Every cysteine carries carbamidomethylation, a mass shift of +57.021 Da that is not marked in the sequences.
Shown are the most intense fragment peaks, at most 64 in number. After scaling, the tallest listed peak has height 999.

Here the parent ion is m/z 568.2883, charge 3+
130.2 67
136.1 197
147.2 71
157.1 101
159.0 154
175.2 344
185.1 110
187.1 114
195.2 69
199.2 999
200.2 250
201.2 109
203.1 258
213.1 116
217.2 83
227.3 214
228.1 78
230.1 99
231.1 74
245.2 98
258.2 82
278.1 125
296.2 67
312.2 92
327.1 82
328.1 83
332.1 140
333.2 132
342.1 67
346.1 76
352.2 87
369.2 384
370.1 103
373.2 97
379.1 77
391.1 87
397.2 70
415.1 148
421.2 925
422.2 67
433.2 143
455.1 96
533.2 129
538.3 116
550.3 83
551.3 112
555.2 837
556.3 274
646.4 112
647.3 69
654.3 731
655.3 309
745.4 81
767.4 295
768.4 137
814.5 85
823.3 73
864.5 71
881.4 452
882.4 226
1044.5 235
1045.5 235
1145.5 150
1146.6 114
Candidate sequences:
1) LISDETYNIVWGHR (confidence 99%)
Modified residues: none | Error: -2.6 ppm | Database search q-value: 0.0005 | Order taken from the database: S3-E5
Peak labels: 136.1 (Imm-Y), 159.0 (Imm-W), 175.2 (y1), 185.1 (y3^2), 199.2 (a2), 227.3 (b2), 278.1 (y4^2), 296.2 (b3-H2O), 312.2 (y2), 352.2 (y3-NH3), 369.2 (y3), 370.1 (y3 M+1), 538.3 (y4-NH3), 555.2 (y4), 556.3 (y4 M+1), 654.3 (y5), 655.3 (y5 M+1), 767.4 (y6), 768.4 (y6 M+1), 864.5 (y7-NH3), 881.4 (y7), 882.4 (y7 M+1), 1044.5 (y8), 1145.5 (y9), 1146.6 (y9 M+1)

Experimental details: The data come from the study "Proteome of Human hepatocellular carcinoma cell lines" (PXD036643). Species sampled: Homo sapiens. Proteomic profiling of nine commonly used hepatocellular carcinoma cell lines, with each cell line's digest fractionated by high-pH reversed-phase chromatography into six fractions and analysed by data-dependent LC-MS/MS. The aim is a proteome overview of the cell lines and a spectral library for DIA quantification. The runs here are the six fractions of one replicate of the HCCLM3 cell line. Conditions of this sample: run type: fraction series; strain: HCCLM3; material: cultured cells; health: hepatocellular carcinoma; medium: DMEM with 10% fetal bovine serum; extract: whole-cell lysate tryptic peptides, high-pH reversed-phase fractionated; fraction: 6. The enzyme used for digestion was trypsin. Recorded with HCD fragmentation (instrument: Q Exactive HF). Expect fragment mass errors of up to 0.5 m/z.